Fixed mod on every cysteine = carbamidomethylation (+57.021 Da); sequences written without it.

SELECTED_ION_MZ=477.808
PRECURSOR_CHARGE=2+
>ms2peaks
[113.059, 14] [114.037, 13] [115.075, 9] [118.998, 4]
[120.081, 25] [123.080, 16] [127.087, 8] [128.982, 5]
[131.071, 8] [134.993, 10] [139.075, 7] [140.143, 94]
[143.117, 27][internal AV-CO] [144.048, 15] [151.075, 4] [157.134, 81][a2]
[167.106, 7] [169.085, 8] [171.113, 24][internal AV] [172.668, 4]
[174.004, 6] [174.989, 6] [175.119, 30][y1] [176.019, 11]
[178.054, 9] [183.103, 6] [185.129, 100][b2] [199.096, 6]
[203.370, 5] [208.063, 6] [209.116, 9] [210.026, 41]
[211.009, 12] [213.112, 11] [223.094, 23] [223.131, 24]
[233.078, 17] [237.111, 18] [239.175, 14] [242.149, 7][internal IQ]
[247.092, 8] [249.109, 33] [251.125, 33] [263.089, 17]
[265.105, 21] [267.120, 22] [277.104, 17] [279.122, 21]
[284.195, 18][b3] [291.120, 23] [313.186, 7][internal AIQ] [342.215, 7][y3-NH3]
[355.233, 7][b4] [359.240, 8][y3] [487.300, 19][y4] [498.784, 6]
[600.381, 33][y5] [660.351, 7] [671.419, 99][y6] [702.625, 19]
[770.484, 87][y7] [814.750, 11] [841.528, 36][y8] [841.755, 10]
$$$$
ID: IAVAIQALR (secure)
Modified residues: none | Intensity explained: 45% | Source protein: Asparaginase (Synpcc7942_0166, Q31RX1) | Position in protein: 274-282 | Precursor neutral mass: 953.601 Da

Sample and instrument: Derived from Synechococcus elongatus PCC 7942 = FACHB-805. Conditions of this sample: strain: PCC 7942; material: cells; genotype: sucrose export strain (CscB-SPS); extract: streptavidin-enriched biotinylated proteins; comparison: ManS-APEX2 bait versus parent strain without fusion. The peptides come from proteins digested with trypsin. Measured on Q Exactive. Processing: isotope clusters collapsed and converted to charge 1; other peaks left as measured.